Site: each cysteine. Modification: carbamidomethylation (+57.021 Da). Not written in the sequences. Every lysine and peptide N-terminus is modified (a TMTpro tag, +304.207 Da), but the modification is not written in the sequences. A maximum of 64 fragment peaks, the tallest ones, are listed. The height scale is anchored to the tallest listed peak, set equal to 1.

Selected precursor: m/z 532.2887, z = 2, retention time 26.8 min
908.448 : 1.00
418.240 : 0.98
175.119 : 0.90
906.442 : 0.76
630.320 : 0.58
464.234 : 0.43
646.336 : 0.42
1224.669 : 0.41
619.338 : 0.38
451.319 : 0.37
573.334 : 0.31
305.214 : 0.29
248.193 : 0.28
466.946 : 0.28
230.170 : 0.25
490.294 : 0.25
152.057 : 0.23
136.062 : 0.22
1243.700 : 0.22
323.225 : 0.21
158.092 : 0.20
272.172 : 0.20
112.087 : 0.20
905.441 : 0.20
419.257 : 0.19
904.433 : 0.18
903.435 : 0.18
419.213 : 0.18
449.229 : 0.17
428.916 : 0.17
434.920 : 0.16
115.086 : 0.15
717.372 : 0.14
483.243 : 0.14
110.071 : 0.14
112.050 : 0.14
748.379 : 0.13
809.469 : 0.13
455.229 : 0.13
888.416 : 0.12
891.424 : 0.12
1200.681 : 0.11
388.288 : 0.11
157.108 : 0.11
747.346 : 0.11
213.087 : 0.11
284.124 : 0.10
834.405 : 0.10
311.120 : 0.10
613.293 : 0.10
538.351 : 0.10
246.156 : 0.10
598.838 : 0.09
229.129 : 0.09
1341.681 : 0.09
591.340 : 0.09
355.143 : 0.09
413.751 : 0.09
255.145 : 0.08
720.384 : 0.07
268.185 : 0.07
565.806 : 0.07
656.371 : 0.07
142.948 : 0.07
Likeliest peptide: EPDATAR - almost certain
Modified residues: only the fixed ones; Chemical formula: C38[13C]7H75N11[15N]2O16; Calculated monoisotopic mass: 1062.5630 Da; Explained intensity: 29%; Bond coverage: 5 of 6; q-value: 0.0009; From protein: CCA tRNA nucleotidyltransferase 1, mitochondrial (Trnt1, Q8K1J6); Position in protein: 355-361; Species: Mus musculus
Ions assigned:
- y4, 418.240
- y1, 175.119
- y6, 630.320
- b3, 646.336
- intact tag, 305.214
- y1-NH3, 158.092
- Imm-R-NH3, 112.087
- b4, 717.372
- y1-H2O, 157.108
- internal PDA, 284.124
- y6-NH3, 613.293
- y2, 246.156
- y2-NH3, 229.129

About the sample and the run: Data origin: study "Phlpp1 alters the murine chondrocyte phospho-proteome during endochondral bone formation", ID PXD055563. Taxon: Mus musculus. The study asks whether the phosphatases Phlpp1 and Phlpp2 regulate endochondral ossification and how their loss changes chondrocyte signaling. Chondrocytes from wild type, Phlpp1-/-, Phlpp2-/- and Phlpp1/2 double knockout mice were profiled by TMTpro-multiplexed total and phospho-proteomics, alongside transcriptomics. Sample conditions: material: chondrocytes; extract: phosphopeptide enriched (Fe-NTA); fraction: 07. Digestion: trypsin. Instrument = Orbitrap Fusion Lumos.